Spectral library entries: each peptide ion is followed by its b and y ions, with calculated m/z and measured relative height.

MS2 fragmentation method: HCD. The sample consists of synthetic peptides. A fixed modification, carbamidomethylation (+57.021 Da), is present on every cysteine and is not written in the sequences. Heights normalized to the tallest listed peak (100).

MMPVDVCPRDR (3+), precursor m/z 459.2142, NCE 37
175.12,71 "y1"
272.15,6 "y4++"
290.15,7 "y2"
352.17,18 "y5++"
401.70,100 "y6++"
459.21,56 "b4"
459.22,56 "y7++"
508.75,67 "y8++"
543.30,8 "y4"
557.28,68 "y9++"
622.80,6 "y10++"
917.43,8 "y7"

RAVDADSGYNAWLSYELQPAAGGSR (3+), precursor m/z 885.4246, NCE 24
175.12,2 "y1"
262.15,1 "y2"
308.16,9 "y7++"
319.17,2 "y3"
376.19,13 "y4"
428.74,1 "y9++"
442.24,3 "b4"
447.23,6 "y5"
468.21,1 "b9++"
518.27,4 "y6"
525.24,8 "b10++"
560.75,22 "b11++"
574.79,1 "y11++"
615.32,100 "y7"
628.30,4 "b6"
653.79,14 "b12++"
674.85,1 "y13++"
710.34,11 "b13++"
715.34,3 "b7"
743.38,29 "y8"
753.85,8 "b14++"
767.89,2 "y14++"
772.36,4 "b8"
835.38,2 "b15++"
856.46,22 "y9"
899.91,10 "b16++"
935.42,5 "b9"
956.45,2 "b17++"
985.51,16 "y10"
1020.48,3 "b18++"
1049.46,5 "b10"
1120.50,31 "b11"
1148.57,10 "y11"
1235.60,24 "y12"
1306.58,13 "b12"
1348.69,8 "y13"
1419.67,10 "b13"
1506.70,5 "b14"
1798.80,1 "b16"

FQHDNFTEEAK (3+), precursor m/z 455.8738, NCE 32
147.11,48 "y1"
207.10,2 "b3++"
218.15,97 "y2"
264.61,5 "b4++"
276.13,8 "b2"
289.15,5 "y5++"
321.64,10 "b5++"
347.19,30 "y3"
362.68,1 "y6++"
395.17,8 "b6++"
413.19,17 "b3"
445.69,2 "b7++"
476.24,71 "y4"
510.21,4 "b8++"
528.22,26 "b4"
545.74,11 "y9++"
574.74,1 "b9++"
577.28,100 "y5"
642.26,43 "b5"
724.35,13 "y6"
789.33,14 "b6"
838.39,2 "y7"
890.38,1 "b7"
953.42,6 "y8"
1019.42,1 "b8"

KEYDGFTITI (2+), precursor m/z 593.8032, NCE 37
132.10,55 "y1"
233.15,100 "y2"
258.14,9 "b2"
421.21,11 "b3"
536.24,20 "b4"
593.26,13 "b5"
740.33,29 "b6"
841.37,34 "b7"
954.46,8 "b8"

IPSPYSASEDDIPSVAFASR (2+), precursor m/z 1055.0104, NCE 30
175.12,7 "y1"
211.14,17 "b2"
262.15,6 "y2"
298.18,16 "b3"
333.19,10 "y3"
395.23,3 "b4"
480.26,11 "y4"
551.29,24 "y5"
558.29,7 "b5"
645.32,4 "b6"
650.36,4 "y6"
716.36,7 "b7"
737.39,6 "y7"
803.39,3 "b8"
834.45,100 "y8"
906.43,38 "y17++"
932.44,4 "b9"
947.53,33 "y9"
949.94,5 "y18++"
998.47,24 "y19++"
1047.46,7 "b10"
1062.56,18 "y10"
1162.49,14 "b11"
1177.58,18 "y11"
1275.57,8 "b12"
1306.63,15 "y12"
1393.66,35 "y13"
1464.70,20 "y14"
1551.73,24 "y15"
1714.79,3 "y16"
1811.84,7 "y17"
1898.88,7 "y18"

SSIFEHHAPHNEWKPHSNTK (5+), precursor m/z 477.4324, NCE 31
147.11,39 "y1"
175.07,47 "b2"
248.16,13 "y2"
293.65,10 "y5++"
342.18,30 "y6++"
449.24,20 "y4"
459.89,13 "y11+++"
492.24,26 "y12+++"
499.26,16 "y8++"
561.61,30 "y14+++"
564.27,24 "b5"
607.30,56 "y15+++"
620.81,34 "y10++"
650.31,37 "y16+++"
683.35,73 "y6"
689.34,14 "y11++"
699.33,100 "y17+++"
737.86,27 "y12++"
773.38,16 "y13++"
841.91,13 "y14++"
997.52,10 "y8"

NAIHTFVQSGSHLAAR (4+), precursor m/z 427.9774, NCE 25
175.12,9 "y1"
186.09,8 "b2"
246.16,5 "y2"
266.81,4 "y8+++"
284.17,14 "y5++"
309.50,6 "y9+++"
317.19,16 "y3"
327.69,5 "y6++"
356.20,19 "y7++"
399.71,100 "y8++"
430.28,18 "y4"
456.24,15 "b8++"
463.74,27 "y9++"
464.91,8 "b13+++"
470.91,24 "y13+++"
508.61,19 "y14+++"
513.28,8 "y10++"
532.29,28 "y15+++"
567.34,4 "y5"
586.81,6 "y11++"
637.34,21 "y12++"
684.35,7 "b6"
711.39,8 "y7"
783.41,5 "b7"
798.42,10 "y8"
926.48,3 "y9"

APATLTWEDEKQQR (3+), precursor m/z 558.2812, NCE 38
169.10,100 "b2"
175.12,29 "y1"
240.13,20 "b3"
280.17,10 "y4++"
303.18,26 "y2"
341.18,4 "b4"
344.69,13 "y5++"
402.20,11 "y6++"
431.24,57 "y3"
454.27,1 "b5"
466.73,10 "y7++"
559.33,44 "y4"
559.76,46 "y8++"
610.29,66 "y9++"
666.83,26 "y10++"
688.37,58 "y5"
717.35,26 "y11++"
752.87,23 "y12++"
801.40,3 "y13++"
803.40,80 "y6"
932.44,98 "y7"
1118.52,70 "y8"
1219.57,47 "y9"
1332.65,7 "y10"
1433.70,2 "y11"
1504.74,1 "y12"

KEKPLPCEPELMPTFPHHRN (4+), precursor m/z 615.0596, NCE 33
133.06,78 "y1"
282.14,18 "y4++"
289.16,10 "y2"
330.67,41 "y5++"
386.24,17 "b3"
404.20,12 "y6++"
426.22,31 "y3"
491.75,16 "b8++"
492.58,24 "y12+++"
503.25,67 "y8++"
563.28,14 "y4"
568.77,22 "y9++"
596.38,25 "b5"
625.32,28 "y10++"
660.33,93 "y5"
661.34,43 "b11++"
726.86,14 "b12++"
738.36,43 "y12++"
807.40,24 "y6"
908.45,18 "y7"
982.50,28 "b8"
1005.50,100 "y8"

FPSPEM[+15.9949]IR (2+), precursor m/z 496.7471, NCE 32
175.12,8 "y1"
245.13,32 "b2"
288.20,3 "y2"
331.17,67 "y5++"
332.16,12 "b3"
374.69,17 "y6++"
423.21,81 "y7++"
435.24,6 "y3"
564.28,11 "y4"
661.33,100 "y5"
748.37,76 "y6"
845.42,18 "y7"

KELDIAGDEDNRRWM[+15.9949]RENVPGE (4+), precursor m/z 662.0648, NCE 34
148.06,59 "y1"
205.08,19 "y2"
258.14,26 "b2"
302.13,78 "y3"
371.23,12 "b3"
486.26,16 "b4"
520.59,25 "y12+++"
601.94,46 "y14+++"
682.97,15 "y17+++"
720.67,47 "y18+++"
759.01,61 "y19+++"
780.38,13 "y12++"
796.70,100 "y20+++"
833.40,13 "b21+++"
839.72,75 "y21+++"
923.43,20 "b15++"

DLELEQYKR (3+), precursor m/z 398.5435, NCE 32
175.12,73 "y1"
229.12,27 "b2"
233.64,4 "y3++"
297.67,9 "y4++"
303.21,37 "y2"
358.16,2 "b3"
362.19,24 "y5++"
418.73,45 "y6++"
466.28,75 "y3"
483.26,18 "y7++"
539.80,1 "y8++"
594.34,86 "y4"
723.38,100 "y5"
836.46,9 "y6"
965.51,1 "y7"